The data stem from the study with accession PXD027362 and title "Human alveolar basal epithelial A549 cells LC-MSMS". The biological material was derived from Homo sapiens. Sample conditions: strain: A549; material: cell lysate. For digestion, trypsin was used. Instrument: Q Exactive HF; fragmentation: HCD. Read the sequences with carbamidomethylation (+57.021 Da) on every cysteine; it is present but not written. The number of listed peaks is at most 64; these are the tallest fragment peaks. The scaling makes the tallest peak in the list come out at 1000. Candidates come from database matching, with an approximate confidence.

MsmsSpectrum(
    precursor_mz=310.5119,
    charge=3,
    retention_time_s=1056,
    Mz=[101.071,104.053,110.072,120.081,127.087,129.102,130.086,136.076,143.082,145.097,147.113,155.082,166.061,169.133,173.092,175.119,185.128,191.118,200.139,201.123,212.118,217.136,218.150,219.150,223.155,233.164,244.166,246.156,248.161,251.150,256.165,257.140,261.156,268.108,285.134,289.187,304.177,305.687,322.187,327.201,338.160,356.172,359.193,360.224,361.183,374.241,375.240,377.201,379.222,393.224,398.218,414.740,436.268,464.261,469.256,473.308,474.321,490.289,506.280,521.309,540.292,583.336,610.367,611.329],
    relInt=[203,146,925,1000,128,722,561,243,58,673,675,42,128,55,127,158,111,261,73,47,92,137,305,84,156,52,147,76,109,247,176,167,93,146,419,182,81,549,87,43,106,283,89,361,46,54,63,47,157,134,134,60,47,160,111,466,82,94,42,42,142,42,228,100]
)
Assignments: imm(H) (110.072), imm(F) (120.081), y1-H2O (129.102), y1-NH3 (130.086), AA internal (143.082), y3++ (145.097), y1 (147.113), b2-H2O (155.082), b2 (173.092), LA internal (185.128), y2-H2O (200.139), y2-NH3 (201.123), y2 (218.150), HL-CO internal (223.155), HL internal (251.150), LAA internal (256.165), FH-CO internal (257.140), FH internal (285.134), y3 (289.187), y6++ (305.687), HLA internal (322.187), LAAA internal (327.201), AFH internal (356.172), y4 (360.224), y7++ (379.222), HLAA internal (393.224), FHL internal (398.218), y8++ (414.740), AFHL internal (469.256), y5 (473.308), y6 (610.367)
Candidates, best first:
1. TAFHLAAAK, 0.99
Molecular formula: C43H68N12O11
Intensity explained: 73%
Bonds covered: 8 of 8
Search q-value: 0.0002
From protein: Ankycorbin (RAI14, Q9P0K7)
Organism: Homo sapiens
Observed mass: 928.514 Da
Residues the ladder does not order: none